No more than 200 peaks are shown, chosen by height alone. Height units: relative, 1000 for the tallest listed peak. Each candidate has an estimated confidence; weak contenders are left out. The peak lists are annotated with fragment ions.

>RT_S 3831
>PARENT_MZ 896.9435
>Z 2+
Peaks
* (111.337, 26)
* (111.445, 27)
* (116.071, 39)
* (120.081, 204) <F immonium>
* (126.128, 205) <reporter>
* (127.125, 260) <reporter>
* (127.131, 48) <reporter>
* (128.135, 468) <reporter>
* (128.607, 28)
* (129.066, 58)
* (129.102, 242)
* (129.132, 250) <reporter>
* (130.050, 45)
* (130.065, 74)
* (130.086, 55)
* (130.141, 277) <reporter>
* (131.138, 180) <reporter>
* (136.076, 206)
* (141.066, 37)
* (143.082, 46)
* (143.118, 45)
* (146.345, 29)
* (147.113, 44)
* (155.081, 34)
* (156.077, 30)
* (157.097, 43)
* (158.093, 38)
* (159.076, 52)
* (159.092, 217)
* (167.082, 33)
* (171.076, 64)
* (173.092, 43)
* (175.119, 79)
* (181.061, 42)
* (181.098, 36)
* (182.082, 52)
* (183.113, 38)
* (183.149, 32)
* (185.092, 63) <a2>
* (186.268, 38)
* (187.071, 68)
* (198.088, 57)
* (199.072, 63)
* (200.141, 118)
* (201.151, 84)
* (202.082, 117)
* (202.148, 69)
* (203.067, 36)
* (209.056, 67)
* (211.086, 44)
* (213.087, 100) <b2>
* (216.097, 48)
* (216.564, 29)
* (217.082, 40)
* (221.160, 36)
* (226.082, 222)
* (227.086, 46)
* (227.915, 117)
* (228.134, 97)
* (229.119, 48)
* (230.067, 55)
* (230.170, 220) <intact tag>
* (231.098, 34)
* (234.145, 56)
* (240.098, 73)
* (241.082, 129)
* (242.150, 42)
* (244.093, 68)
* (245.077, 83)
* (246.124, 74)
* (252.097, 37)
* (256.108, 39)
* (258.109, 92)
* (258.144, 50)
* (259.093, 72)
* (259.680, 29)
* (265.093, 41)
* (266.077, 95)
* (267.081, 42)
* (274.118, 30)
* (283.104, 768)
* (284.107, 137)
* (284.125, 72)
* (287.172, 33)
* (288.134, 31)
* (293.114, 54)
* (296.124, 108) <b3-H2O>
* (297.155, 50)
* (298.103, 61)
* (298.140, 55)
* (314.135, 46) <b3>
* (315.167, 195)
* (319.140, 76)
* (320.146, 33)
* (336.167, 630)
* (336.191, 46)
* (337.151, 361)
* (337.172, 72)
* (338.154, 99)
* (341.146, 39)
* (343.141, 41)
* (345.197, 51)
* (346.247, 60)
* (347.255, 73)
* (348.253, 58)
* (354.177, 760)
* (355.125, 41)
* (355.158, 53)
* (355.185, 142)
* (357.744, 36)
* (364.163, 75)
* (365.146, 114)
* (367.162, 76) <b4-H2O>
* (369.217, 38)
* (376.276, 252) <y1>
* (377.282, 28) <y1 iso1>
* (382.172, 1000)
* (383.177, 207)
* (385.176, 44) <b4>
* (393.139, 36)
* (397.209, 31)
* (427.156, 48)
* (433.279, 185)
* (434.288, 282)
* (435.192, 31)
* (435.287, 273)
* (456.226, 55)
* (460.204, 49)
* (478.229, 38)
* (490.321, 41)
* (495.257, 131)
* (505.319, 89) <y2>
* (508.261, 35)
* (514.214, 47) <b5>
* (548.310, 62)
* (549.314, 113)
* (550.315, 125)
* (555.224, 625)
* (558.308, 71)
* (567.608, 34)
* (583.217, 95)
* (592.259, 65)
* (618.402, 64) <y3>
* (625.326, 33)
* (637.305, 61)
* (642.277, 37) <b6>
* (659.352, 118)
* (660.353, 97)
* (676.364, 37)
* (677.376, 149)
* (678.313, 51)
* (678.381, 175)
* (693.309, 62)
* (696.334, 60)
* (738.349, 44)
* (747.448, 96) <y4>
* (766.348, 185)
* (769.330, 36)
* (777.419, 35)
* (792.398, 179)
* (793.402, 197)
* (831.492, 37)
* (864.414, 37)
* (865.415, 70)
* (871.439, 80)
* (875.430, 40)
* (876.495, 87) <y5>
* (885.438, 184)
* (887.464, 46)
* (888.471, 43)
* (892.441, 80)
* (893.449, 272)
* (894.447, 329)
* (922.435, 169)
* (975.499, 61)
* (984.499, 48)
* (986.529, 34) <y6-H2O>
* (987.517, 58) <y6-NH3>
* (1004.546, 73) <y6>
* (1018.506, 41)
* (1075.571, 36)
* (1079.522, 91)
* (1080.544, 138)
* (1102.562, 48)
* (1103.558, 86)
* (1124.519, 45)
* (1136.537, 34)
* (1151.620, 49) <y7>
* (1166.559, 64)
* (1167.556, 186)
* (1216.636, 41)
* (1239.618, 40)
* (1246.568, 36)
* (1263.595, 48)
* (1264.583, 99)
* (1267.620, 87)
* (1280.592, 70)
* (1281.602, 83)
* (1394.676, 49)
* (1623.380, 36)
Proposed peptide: DPTAEQFQEELEK[TMT6plex], 90%
Modifications: a TMT 6/10/11-plex tag on K13; Precursor error: -0.3 ppm; Matched intensity: 17%; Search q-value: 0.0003; Taxon: Homo sapiens; Measured neutral mass: 1791.872 Da; Order not shown by the fragments: D1-P2

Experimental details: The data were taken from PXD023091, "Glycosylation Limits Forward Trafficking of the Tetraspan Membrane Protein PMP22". Sampled organism(s): Homo sapiens. The study asks how N-glycosylation and ER quality control factors limit plasma membrane trafficking of PMP22 and its Charcot-Marie-Tooth disease variants. Myc-tagged wild type, glycosylation-deficient N41Q and unstable L16P PMP22 were expressed in HEK293 cells and co-immunoprecipitated with anti-myc beads; interacting proteins were quantified by TMT 6-plex against mock (untagged) controls. Sample details: strain: HEK293; material: cell lysate; treatment: anti-myc co-immunoprecipitation (PMP22 bait); extract: anti-myc immunoprecipitate; method: TMT 6-plex, MudPIT LC-MS/MS. Protease: trypsin. Precursors were fragmented using HCD.